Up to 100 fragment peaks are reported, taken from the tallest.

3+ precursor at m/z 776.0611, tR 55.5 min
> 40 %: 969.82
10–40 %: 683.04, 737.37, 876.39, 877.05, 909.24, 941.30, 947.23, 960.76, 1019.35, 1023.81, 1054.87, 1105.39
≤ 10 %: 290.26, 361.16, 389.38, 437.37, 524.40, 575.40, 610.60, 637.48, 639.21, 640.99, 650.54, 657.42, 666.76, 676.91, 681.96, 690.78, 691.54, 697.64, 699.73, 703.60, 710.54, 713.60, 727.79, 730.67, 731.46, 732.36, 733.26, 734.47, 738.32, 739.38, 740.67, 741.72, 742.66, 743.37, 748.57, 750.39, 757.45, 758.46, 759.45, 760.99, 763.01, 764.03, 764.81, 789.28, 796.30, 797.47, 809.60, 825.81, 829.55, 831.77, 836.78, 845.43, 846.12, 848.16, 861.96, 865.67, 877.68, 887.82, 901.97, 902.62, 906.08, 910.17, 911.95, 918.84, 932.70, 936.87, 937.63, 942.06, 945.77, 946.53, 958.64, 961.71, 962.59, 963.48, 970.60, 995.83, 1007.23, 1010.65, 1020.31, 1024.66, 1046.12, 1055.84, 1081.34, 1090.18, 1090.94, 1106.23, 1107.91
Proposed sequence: FAAVGEGTNDTRLEDIISRYV (99%)
Molecular formula: C101H160N28O35 | Monoisotopic mass: 2325.1601 Da | Error: +0.6 ppm | Share of listed intensity explained: 53% | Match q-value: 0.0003 | Source protein: Stress response protein SCP2 (yceC, P81100) | Position in protein: 179-199 | Precursor neutral mass: 2325.161 Da | Residues the ladder does not order: F1-A2, G7-D10, T11-E14
Ions assigned: b3 290.26, b4 389.38, y3 437.37, y4 524.40, b6 575.40, y5 637.48, y11++ or b19+++ 683.04, b20+++ 737.37, y6 750.39, y7 865.67, y15++ 876.39, y16++ 941.30, y17-H2O++ 960.76, b10 962.59, y17++ 969.82, y18++ 1019.35, b19++ 1023.81, y19++ 1054.87, b20++ 1105.39

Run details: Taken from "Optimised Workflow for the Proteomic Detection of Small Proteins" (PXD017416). Biological source: Bacillus subtilis subsp. subtilis str. 168. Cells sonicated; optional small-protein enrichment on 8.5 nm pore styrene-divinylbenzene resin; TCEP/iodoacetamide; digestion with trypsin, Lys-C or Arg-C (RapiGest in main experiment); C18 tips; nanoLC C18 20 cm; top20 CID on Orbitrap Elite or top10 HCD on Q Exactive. Recorded for this sample: strain: 168 trp+; material: cells (intracellular proteins); extract: Lys-C digest; method: LTQ Orbitrap Elite, CID. For digestion, trypsin was used. The fragmentation method was CID. MS2 resolution: low (0.5 m/z tolerance).